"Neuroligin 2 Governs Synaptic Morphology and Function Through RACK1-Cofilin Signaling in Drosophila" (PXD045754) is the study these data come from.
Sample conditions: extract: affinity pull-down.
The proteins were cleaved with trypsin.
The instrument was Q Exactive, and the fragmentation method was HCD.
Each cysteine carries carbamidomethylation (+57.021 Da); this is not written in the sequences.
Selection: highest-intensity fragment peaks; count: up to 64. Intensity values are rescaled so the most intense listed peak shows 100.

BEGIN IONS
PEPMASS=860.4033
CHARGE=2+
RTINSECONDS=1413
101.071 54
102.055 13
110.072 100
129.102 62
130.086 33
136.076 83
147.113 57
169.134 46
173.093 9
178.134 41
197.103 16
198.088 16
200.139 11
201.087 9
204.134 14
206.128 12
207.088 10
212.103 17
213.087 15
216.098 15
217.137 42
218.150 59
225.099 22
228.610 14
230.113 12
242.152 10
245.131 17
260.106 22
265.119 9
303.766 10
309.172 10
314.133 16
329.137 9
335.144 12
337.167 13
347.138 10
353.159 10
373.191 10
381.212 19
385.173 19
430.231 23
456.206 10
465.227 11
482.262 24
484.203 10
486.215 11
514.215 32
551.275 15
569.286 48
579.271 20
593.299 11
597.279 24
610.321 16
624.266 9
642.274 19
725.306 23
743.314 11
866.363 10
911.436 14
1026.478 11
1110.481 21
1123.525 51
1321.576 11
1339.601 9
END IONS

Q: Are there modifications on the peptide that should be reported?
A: Nope.

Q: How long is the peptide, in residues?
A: 15 residues long.

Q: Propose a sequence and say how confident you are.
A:
#1 LMQSHPDTAEQTYAK (confidence 99%)

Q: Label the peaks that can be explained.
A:
immonium Q	101.071
immonium E	102.055
immonium H	110.072
y1-H2O	129.102
y1-NH3	130.086
immonium Y	136.076
y1	147.113
int TA	173.093
int SH-CO	197.103
int QS-H2O	198.088
y2-H2O	200.139
int AE	201.087
int SH-H2O	207.088
int QT-H2O	212.103
int PD	213.087
int QS	216.098
a2	217.137
y2	218.150
int SH	225.099
int QT	230.113
b2	245.131
int MQ	260.106
int TY	265.119
int PDT	314.133
int QSH-H2O	335.144
int MQS	347.138
int QSH	353.159
b3	373.191
y3	381.212
int PDTA	385.173
y4-NH3	465.227
y4	482.262
int PDTAE	514.215
a5	569.286
b5-H2O	579.271
y5-NH3	593.299
b5	597.279
y5	610.321
int PDTAEQ	642.274
b13-NH3²⁺	743.314
y8	911.436
y9	1026.478
b10	1110.481
y10	1123.525
b12-H2O	1321.576
b12	1339.601

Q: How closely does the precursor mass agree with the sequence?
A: The computed m/z is 860.4040; the error is therefore -0.8 ppm.

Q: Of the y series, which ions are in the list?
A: y1, y2, y3, y4, y5, y8, y9 and y10.